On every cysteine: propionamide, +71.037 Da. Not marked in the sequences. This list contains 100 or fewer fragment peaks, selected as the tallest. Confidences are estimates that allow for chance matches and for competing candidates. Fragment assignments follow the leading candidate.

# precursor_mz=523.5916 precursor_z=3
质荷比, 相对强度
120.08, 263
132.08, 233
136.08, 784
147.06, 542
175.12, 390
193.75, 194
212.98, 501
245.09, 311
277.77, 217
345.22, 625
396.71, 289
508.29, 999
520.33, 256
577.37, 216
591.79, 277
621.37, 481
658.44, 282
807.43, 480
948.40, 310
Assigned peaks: 175.12 = y1; 345.22 = y3; 508.29 = y4; 621.37 = y5; 807.43 = y7; 591.79 = y10++; 948.40 = b8; 136.08 = immonium Y
Likeliest peptide: WVTPMM(+15.99)GELYGLR
Assignment confidence: weak, 55%
Other candidates: WVTPM(+15.99)MGELYGLR, weak, 45%
Positional isomers that this scan does not fully resolve.

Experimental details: Sample from Bos taurus. Digestion protease: trypsin. The mass spectrometer used for acquisition was Q Exactive HF.